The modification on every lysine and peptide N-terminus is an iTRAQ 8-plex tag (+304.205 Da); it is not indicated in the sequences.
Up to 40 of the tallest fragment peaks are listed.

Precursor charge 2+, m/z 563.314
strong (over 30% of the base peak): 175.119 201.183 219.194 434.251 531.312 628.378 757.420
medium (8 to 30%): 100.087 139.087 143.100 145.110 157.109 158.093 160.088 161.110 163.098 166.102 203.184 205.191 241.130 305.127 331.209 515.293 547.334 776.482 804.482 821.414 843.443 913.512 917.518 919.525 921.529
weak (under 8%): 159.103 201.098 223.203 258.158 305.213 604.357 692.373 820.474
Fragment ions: 157.109 = y1-H2O; 158.093 = y1-NH3; 175.119 = y1; 305.127 = y2-NH3; 305.213 = cleaved tag; 434.251 = b1; 515.293 = y5-CH4SO; 531.312 = parent-CH4SO^2; 547.334 = b2; 604.357 = b3; 628.378 = y6-CH4SO; 692.373 = y6; 776.482 = a5; 804.482 = b5
Top candidate: ELGTVM[+15.9949]R
ID confidence: 0.98
Molecular formula: C40[13C]7H84N13[15N]O15S | Calculated mass: 1124.6166 Da | Intensity explained: 41% | Cleavages seen: 5 of 6 | Residues whose order the peaks leave open: T4-V5

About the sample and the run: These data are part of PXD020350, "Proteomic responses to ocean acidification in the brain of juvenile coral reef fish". Species of origin: Acanthochromis polyacanthus. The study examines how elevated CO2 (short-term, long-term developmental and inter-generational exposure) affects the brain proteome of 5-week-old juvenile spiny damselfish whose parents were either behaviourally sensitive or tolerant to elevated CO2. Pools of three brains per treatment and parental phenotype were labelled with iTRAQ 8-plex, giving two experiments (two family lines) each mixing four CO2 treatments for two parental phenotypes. The sample: material: whole brain; time: juvenile, 5 weeks old; extract: protein, tryptic peptides, SCX fractionated; mixed channels: control and elevated CO2 (short-term, long-term, inter-generational) for sensitive and tolerant parental phenotypes. Proteins were digested with trypsin. The mass spectrometer used for acquisition was Q Exactive HF.